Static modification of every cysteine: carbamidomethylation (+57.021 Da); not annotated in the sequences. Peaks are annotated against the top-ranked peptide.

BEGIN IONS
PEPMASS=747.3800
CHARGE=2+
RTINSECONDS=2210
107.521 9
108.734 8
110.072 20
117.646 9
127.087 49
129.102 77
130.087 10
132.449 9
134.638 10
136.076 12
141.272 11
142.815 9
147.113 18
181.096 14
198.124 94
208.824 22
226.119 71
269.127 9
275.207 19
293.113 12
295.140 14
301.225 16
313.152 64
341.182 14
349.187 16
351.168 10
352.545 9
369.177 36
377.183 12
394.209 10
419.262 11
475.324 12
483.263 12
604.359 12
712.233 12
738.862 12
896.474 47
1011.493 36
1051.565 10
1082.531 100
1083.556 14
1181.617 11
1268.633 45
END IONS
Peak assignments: y1 = 147.113, y2 = 275.207, y4 = 475.324, y5 = 604.359, y7 = 896.474, y8 = 1011.493, y9 = 1082.531, y10 = 1181.617, y11 = 1268.633, b2 = 226.119, b3 = 313.152, b5 = 483.263, y1-H2O = 129.102, y1-NH3 = 130.087, b3-H2O = 295.140, b4-H2O = 394.209, a1 = 127.087, a2 = 198.124, precursor-NH3^2 = 738.862, int. YE = 293.113, imm. Y = 136.076
Peptide: [Delta:H(2)C(2)]-QASVADYEETVKK
Estimated confidence: strong
Calculated mass: 1492.7409 Da
Precursor error: +3.0 ppm
Matched intensity: 72%
Bonds covered: 9 of 12
Taxon: Homo sapiens

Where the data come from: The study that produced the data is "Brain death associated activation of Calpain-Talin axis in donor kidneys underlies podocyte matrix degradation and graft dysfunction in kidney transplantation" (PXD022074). The biological source of the sample is Homo sapiens. Protein digestion was performed with trypsin. For these measurements the instrument was Q Exactive HF.